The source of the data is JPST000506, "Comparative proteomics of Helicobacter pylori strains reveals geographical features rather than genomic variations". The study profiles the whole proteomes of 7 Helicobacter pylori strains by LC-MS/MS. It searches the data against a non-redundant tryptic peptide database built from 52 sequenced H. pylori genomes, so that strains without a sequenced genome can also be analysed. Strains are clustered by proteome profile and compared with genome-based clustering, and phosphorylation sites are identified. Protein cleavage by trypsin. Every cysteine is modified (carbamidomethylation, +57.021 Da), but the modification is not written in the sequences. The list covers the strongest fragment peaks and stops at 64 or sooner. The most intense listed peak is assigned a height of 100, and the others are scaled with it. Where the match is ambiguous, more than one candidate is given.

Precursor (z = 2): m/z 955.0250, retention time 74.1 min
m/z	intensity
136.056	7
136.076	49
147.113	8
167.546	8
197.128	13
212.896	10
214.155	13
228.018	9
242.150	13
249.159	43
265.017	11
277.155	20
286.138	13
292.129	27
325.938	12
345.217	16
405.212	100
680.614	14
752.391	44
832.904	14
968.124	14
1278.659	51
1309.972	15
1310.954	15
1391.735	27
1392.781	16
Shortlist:
- LYQLLGDLQISQNLYK, probability 0.90
PTMs: none
Theoretical neutral mass: 1908.0357 Da
Error: -0.1 ppm
Backbone bonds with an ion: 6 of 15
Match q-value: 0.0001
From protein: Histidine--tRNA ligase (hisS, P56455)
Precursor neutral mass: 1908.035 Da
Fragment annotation:
m/z 147.11: y1
m/z 752.39: y6
m/z 1278.66: y11
m/z 1391.74: y12
m/z 277.16: b2
m/z 405.21: b3
m/z 249.16: a2
m/z 214.16: internal-QL-28
m/z 242.15: internal-QL
m/z 286.14: internal-LGD
m/z 292.13: internal-YQ
m/z 136.08: imm. Y